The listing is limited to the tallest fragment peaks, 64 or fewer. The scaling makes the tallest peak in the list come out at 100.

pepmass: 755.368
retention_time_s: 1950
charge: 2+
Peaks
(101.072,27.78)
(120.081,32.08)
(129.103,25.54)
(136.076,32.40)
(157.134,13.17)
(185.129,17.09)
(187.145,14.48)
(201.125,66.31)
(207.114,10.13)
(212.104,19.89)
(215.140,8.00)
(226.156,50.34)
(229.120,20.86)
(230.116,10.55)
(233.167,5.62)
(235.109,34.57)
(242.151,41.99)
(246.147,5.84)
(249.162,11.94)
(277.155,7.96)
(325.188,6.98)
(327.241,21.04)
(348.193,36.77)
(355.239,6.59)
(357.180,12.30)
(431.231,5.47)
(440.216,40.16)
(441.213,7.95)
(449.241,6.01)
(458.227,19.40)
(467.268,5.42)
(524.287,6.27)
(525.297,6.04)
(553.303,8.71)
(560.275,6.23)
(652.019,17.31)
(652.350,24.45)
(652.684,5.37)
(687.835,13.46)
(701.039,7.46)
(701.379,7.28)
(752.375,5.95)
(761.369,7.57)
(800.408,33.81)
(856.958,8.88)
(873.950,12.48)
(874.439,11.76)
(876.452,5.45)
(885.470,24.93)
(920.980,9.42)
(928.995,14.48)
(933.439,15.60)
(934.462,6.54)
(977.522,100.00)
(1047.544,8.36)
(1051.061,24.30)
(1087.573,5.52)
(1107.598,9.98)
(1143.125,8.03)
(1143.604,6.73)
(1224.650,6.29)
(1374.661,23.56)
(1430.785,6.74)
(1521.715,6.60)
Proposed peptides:
1) IYNWGFANYAYK: very likely
Explained intensity: 12%
Source protein: serine-type D-Ala-D-Ala carboxypeptidase (DEACI_2545, A0A8S0XY66)
Location: 267-278
Organism: Acididesulfobacillus acetoxydans
Residues whose order the peaks leave open: I1-Y2, G5-K12
Fragment assignments: 120.081: imm. F, 129.103: y(1)-H2O, 136.076: imm. Y, 249.162: a(2), 277.155: b(2), 560.275: y(9)²⁺, 933.439: y(8)

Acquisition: Material from Acididesulfobacillus acetoxydans was analysed. Sample conditions: strain: DSM 29876; material: cells; medium: anoxic basal medium with glycerol and yeast extract; time: mid-exponential phase; treatment: nitrate as electron acceptor (20 mM nitrate). The proteins were cleaved with trypsin. Mass spectrometer: Orbitrap Exploris 480. Fragmentation method: HCD.